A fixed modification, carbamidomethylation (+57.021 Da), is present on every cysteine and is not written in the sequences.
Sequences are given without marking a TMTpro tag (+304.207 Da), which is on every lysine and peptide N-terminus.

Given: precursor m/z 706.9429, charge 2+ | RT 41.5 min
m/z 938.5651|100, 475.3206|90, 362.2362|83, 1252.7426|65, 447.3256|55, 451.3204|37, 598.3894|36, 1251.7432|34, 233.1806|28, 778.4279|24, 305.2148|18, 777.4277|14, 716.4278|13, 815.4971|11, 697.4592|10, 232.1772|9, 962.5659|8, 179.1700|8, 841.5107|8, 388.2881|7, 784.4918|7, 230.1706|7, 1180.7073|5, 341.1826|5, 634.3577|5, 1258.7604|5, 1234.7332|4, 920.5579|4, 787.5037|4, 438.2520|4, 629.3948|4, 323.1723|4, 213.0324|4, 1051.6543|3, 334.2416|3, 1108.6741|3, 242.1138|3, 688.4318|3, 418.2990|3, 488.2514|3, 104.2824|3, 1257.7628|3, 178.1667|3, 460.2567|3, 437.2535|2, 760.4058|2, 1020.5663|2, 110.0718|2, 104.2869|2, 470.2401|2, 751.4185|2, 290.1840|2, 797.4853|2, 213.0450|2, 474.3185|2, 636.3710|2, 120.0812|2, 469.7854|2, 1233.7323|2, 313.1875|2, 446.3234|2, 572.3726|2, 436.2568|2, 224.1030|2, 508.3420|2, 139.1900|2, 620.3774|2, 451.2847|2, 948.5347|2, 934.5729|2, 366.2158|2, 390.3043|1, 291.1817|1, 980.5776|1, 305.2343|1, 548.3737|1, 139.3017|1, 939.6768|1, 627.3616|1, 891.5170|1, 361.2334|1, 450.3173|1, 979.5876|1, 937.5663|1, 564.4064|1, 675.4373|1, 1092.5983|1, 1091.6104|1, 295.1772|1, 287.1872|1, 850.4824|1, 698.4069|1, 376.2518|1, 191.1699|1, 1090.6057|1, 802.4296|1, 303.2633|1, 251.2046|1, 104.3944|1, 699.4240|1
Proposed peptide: GIPGSVFK
Estimated probability: 99%
Mods: only the fixed ones
Chemical formula: C54[13C]14H111N11[15N]4O16
Error: +2.0 ppm
Matched intensity: 62%
Cleavages seen: 7 of 7
Taxon: Homo sapiens
Observed mass: 1411.871 Da
Peak annotations: 451.3204 (y1 +K) | 598.3894 (y2 +F) | 697.4592 (y3 +V) | 784.4918 (y4 +S) | 841.5107 (y5 +G) | 938.5651 (y6 +P) | 469.7854 (y6++) | 1051.6543 (y7 +I) | 362.2362 (b1 +G) | 475.3206 (b2 +I) | 572.3726 (b3 +P) | 629.3948 (b4 +G) | 716.4278 (b5 +S) | 815.4971 (b6 +V) | 962.5659 (b7 +F) | 920.5579 (y6-H2O) | 797.4853 (b6-H2O) | 334.2416 (a1) | 447.3256 (a2) | 688.4318 (a5) | 787.5037 (a6) | 934.5729 (a7) | 224.1030 (PGS-H2O internal) | 242.1138 (PGS internal) | 341.1826 (PGSV internal) | 488.2514 (PGSVF internal) | 120.0812 (immonium F) | 305.2148 (whole tag)

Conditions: This sample is of Homo sapiens origin. Recorded for this sample: material: cells; health: childhood B cell precursor acute lymphoblastic leukemia; extract: soluble protein after heat treatment; fraction: 56. The sample was digested using trypsin. Acquisition details: instrument Q Exactive HF, fragmentation HCD.